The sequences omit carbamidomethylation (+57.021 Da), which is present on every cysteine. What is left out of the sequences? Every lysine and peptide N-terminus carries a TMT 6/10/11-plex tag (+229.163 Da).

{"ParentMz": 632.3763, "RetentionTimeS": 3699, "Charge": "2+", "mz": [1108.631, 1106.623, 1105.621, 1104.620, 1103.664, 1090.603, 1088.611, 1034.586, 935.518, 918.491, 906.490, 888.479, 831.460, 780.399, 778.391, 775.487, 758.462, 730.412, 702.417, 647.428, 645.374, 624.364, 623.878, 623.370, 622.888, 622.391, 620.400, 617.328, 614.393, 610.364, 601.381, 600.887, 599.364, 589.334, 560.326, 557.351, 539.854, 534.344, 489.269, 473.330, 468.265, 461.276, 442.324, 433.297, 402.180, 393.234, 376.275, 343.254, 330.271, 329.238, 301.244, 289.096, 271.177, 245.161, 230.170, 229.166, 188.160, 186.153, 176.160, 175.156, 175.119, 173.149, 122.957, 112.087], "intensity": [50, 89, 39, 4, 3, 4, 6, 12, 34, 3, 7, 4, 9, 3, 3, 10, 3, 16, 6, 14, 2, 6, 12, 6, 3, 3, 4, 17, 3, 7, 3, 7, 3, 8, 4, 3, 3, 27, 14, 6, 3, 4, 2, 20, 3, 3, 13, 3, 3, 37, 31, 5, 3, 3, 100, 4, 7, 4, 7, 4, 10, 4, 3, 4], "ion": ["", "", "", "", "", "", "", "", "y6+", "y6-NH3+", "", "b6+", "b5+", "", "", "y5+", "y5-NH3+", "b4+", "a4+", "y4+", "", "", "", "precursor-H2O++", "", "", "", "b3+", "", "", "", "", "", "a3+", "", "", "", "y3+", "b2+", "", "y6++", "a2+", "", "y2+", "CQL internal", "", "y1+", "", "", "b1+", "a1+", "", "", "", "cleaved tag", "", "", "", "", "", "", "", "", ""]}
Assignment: VCQLTGK
ID confidence: very strong
Elemental formula: C49[13C]8H100N12[15N]2O15S; Explained intensity: 51%; Cleavages seen: 6 of 6; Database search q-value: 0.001; Species: Synechococcus elongatus; Observed mass: 1262.738 Da

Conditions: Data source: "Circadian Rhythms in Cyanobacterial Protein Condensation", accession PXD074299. The sample is from Synechococcus elongatus PCC 7942 = FACHB-805. Sample conditions: strain: PCC 7942; time: dusk; extract: soluble supernatant fraction. Cleavage enzyme: trypsin. Fragmentation: HCD; instrument: Orbitrap Fusion Lumos.